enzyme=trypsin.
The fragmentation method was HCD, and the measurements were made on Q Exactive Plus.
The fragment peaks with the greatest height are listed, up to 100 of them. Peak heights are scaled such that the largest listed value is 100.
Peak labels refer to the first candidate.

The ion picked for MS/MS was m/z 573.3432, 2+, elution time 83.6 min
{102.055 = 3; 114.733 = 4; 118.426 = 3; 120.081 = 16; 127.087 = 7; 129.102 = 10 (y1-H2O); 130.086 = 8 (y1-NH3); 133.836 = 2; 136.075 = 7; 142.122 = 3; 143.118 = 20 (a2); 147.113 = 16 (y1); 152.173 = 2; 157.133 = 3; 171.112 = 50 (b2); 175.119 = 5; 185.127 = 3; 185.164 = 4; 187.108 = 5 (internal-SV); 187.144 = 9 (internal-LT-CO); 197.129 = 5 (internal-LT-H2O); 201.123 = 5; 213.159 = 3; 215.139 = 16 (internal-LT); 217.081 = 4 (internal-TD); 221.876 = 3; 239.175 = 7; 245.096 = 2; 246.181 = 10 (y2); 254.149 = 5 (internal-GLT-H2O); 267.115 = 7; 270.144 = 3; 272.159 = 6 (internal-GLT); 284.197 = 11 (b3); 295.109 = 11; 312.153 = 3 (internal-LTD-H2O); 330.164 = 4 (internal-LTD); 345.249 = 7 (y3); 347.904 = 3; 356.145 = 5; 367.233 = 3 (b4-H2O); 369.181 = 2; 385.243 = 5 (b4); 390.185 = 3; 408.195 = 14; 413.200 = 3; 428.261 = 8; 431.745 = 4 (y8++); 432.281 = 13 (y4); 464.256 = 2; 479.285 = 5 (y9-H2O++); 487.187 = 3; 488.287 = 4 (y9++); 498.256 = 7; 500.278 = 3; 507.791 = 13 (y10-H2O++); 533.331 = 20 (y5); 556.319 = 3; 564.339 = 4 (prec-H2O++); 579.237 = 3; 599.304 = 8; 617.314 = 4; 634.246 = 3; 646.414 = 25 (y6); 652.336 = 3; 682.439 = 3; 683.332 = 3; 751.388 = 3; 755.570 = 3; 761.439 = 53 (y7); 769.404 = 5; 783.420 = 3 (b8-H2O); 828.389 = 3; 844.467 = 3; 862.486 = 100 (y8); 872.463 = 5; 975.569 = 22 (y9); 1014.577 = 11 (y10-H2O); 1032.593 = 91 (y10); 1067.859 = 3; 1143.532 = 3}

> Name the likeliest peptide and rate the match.
IGLTDLTSVVK, 99%

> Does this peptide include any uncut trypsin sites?
None present.

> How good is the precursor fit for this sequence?
The expected m/z is 573.3424, making the error +1.3 ppm.